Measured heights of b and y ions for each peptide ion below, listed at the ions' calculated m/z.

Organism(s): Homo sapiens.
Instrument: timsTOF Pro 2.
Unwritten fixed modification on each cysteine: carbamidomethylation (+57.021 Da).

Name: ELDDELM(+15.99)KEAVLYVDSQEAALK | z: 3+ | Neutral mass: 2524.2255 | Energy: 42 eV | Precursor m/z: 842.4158
(243.134, 500) "b2",(331.234, 217) "y3",(402.271, 566) "y4",(531.314, 425) "y5",(560.247, 972) "b9++",
(595.766, 698) "b10++",(602.230, 623) "b5",(618.827, 943) "y11++",(645.300, 783) "b11++",(659.372, 887) "y6",
(701.842, 557) "b12++",(715.314, 868) "b6",(746.404, 509) "y7",(768.401, 773) "y14++",(832.449, 613) "y15++",
(861.431, 877) "y8",(862.350, 887) "b7",(960.500, 698) "y9",(962.508, 679) "y17++",(1084.543, 717) "y19++",
(1119.487, 698) "b9",(1123.563, 1000) "y10",(1190.525, 585) "b10",(1236.647, 679) "y11",(1289.593, 377) "b11",
(1335.715, 613) "y12",(1402.677, 651) "b12"
//

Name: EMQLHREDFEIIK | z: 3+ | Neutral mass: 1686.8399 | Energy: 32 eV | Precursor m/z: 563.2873
(502.324, 605) "y4",(520.235, 468) "b8++",(525.285, 1000) "y8++",(593.769, 718) "b9++",(593.814, 871) "y9++",
(649.392, 589) "y5",(650.356, 758) "y10++",(658.290, 387) "b10++",(714.386, 508) "y11++",(714.832, 984) "b11++",
(771.375, 492) "b12++",(779.906, 516) "y12++",(893.461, 202) "y7",(1039.463, 984) "b8",(1186.531, 444) "b9",
(1315.574, 564) "b10",(1428.658, 298) "b11"
//

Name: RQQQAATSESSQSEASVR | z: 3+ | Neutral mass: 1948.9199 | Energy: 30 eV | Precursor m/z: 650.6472
(361.219, 771) "y3",(413.226, 625) "b3",(432.257, 229) "y4",(475.731, 844) "y9++",(541.284, 531) "b4",
(561.299, 833) "y5",(612.321, 490) "b5",(648.331, 500) "y6",(683.358, 698) "b6",(695.321, 823) "b13++",
(759.843, 854) "b14++",(776.390, 1000) "y7",(784.406, 94) "b7",(863.422, 406) "y8",(897.417, 625) "y17++",
(950.454, 438) "y9",(1000.481, 531) "b9",(1079.496, 552) "y10",(1087.513, 250) "b10",(1166.528, 281) "y11",
(1174.545, 479) "b11",(1267.576, 542) "y12",(1338.613, 510) "y13"
//

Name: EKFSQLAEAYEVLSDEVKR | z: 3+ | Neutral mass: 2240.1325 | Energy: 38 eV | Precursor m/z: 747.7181
(733.384, 407) "y6",(733.388, 317) "b6",(754.885, 386) "y13++",(846.468, 1000) "y7",(875.455, 534) "y15++",
(945.536, 185) "y8",(969.970, 116) "b17++",(1074.579, 222) "y9",(1167.568, 143) "b10",(1308.679, 259) "y11",
(1395.679, 201) "b12",(1508.763, 286) "y13"
//

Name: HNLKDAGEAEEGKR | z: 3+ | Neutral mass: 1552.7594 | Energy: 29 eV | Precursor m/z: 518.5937
(252.109, 710) "b2",(340.180, 79) "b6++",(345.182, 860) "y6++",(360.235, 781) "y3",(365.193, 465) "b3",
(433.212, 798) "b8++",(438.215, 719) "y8++",(473.733, 1000) "y9++",(489.278, 544) "y4",(493.288, 588) "b4",
(533.252, 982) "b10++",(595.294, 991) "y11++",(597.773, 79) "b11++",(608.315, 456) "b5",(618.321, 798) "y5",
(651.836, 588) "y12++",(679.352, 360) "b6",(689.358, 667) "y6",(708.857, 790) "y13++",(736.374, 667) "b7",
(818.400, 728) "y7",(865.416, 500) "b8",(875.422, 684) "y8",(936.453, 421) "b9",(946.459, 447) "y9",
(1061.486, 570) "y10",(1189.581, 96) "y11"
//

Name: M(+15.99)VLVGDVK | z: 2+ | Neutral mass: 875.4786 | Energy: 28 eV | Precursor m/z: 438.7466
(246.181, 1000) "y2",(360.195, 892) "b3",(418.230, 686) "y4",(459.264, 941) "b4",(517.298, 667) "y5",
(630.382, 441) "y6",(729.451, 961) "y7"
//

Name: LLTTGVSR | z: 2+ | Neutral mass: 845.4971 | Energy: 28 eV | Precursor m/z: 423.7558
(262.151, 551) "y2",(361.219, 268) "y3",(418.241, 213) "y4",(519.289, 799) "y5",(585.361, 35) "b6",
(620.336, 1000) "y6",(672.393, 256) "b7",(733.420, 244) "y7"
//

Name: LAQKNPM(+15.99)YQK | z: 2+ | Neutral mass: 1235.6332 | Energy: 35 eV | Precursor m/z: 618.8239
(313.187, 426) "b3",(438.235, 489) "y3",(441.282, 1000) "b4",(555.325, 383) "b5",(585.270, 702) "y4",
(682.323, 575) "y5",(796.366, 394) "y6",(924.461, 958) "y7",(1052.519, 915) "y8",(1090.535, 713) "b9"
//